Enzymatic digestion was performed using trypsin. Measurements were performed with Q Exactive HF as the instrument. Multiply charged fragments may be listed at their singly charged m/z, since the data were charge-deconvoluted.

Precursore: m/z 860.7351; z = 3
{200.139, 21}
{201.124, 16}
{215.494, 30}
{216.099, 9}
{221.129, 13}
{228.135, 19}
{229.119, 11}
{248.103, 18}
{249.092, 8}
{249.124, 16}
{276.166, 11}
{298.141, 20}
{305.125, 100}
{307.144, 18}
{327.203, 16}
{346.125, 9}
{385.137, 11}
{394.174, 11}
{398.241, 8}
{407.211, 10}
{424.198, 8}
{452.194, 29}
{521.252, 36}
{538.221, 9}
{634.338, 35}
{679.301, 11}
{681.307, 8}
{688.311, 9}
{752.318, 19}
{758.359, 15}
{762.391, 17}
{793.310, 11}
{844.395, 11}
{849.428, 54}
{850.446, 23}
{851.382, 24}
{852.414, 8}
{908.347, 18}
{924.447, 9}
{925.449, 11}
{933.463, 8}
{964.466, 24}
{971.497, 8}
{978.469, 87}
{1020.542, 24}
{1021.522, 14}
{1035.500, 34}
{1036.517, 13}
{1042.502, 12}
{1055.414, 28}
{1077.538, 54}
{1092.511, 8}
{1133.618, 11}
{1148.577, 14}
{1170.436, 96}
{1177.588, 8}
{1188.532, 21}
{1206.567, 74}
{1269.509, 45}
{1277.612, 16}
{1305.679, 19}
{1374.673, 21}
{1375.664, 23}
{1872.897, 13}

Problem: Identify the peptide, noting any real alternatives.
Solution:
* FTYTTTFTENPAEVESQLNMTR [very high]

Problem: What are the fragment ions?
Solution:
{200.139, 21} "n/a"
{201.124, 16} "n/a"
{215.494, 30} "n/a"
{216.099, 9} "n/a"
{221.129, 13} "a2"
{228.135, 19} "n/a"
{229.119, 11} "n/a"
{248.103, 18} "n/a"
{249.092, 8} "n/a"
{249.124, 16} "b2"
{276.166, 11} "y2"
{298.141, 20} "int. PAE"
{305.125, 100} "n/a"
{307.144, 18} "n/a"
{327.203, 16} "n/a"
{346.125, 9} "n/a"
{385.137, 11} "n/a"
{394.174, 11} "b3-H2O"
{398.241, 8} "n/a"
{407.211, 10} "y3"
{424.198, 8} "n/a"
{452.194, 29} "n/a"
{521.252, 36} "y4"
{538.221, 9} "n/a"
{634.338, 35} "y5"
{679.301, 11} "n/a"
{681.307, 8} "n/a"
{688.311, 9} "n/a"
{752.318, 19} "n/a"
{758.359, 15} "n/a"
{762.391, 17} "y6"
{793.310, 11} "n/a"
{844.395, 11} "b7-H2O"
{849.428, 54} "y7"
{850.446, 23} "n/a"
{851.382, 24} "y15-NH3++"
{852.414, 8} "n/a"
{908.347, 18} "n/a"
{924.447, 9} "y16-H2O++"
{925.449, 11} "n/a"
{933.463, 8} "n/a"
{964.466, 24} "n/a"
{971.497, 8} "n/a"
{978.469, 87} "y8"
{1020.542, 24} "n/a"
{1021.522, 14} "n/a"
{1035.500, 34} "n/a"
{1036.517, 13} "n/a"
{1042.502, 12} "n/a"
{1055.414, 28} "n/a"
{1077.538, 54} "y9"
{1092.511, 8} "n/a"
{1133.618, 11} "n/a"
{1148.577, 14} "n/a"
{1170.436, 96} "n/a"
{1177.588, 8} "n/a"
{1188.532, 21} "b10-H2O"
{1206.567, 74} "y10"
{1269.509, 45} "n/a"
{1277.612, 16} "y11"
{1305.679, 19} "n/a"
{1374.673, 21} "y12"
{1375.664, 23} "n/a"
{1872.897, 13} "n/a"

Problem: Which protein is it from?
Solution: Junction plakoglobin a (jupa, Q9PVF7), residues 49 to 70.